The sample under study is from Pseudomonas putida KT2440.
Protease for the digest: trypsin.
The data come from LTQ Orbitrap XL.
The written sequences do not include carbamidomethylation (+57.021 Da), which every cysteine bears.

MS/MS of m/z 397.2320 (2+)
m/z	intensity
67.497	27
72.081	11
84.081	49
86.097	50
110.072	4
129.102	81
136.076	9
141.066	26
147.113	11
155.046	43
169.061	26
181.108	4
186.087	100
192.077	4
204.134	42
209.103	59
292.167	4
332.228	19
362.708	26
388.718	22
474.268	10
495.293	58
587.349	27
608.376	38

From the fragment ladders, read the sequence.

Converting the precursor at m/z 397.2320 (2+) to neutral mass gives 792.449 Da.

y series | from C-terminus | start H2O + H+ (19.018):
y1 147.113: +128.095 = K
y2 204.134: +57.021 = G
y3 332.228: +128.094 = K
y4 495.293: +163.065 = Y
y5 608.376: +113.083 = L/I
From the end of the y ladder to the whole peptide (MH+): 185.08 = a gap that could be A + N, or G + Q

From these steps alone: [185.08 Da]LYKGK. Each L may be isoleucine.

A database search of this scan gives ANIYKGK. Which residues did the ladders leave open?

AN weighs 185.080, for the gap of 185.08.
Total: 792.449 Da calculated, 792.449 Da from the precursor.

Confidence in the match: 0.99
Labelled peaks: b(2) (186.087); y(1)-H2O (129.102); y(4) (495.293); immonium L/I (86.097); immonium K-NH3 (84.081); y(2) (204.134); y(5) (608.376); b(2)-NH3 (169.061); precursor-NH3 2+ (388.718); y(3) (332.228); y(1) (147.113); immonium Y (136.076); internal YK (292.167)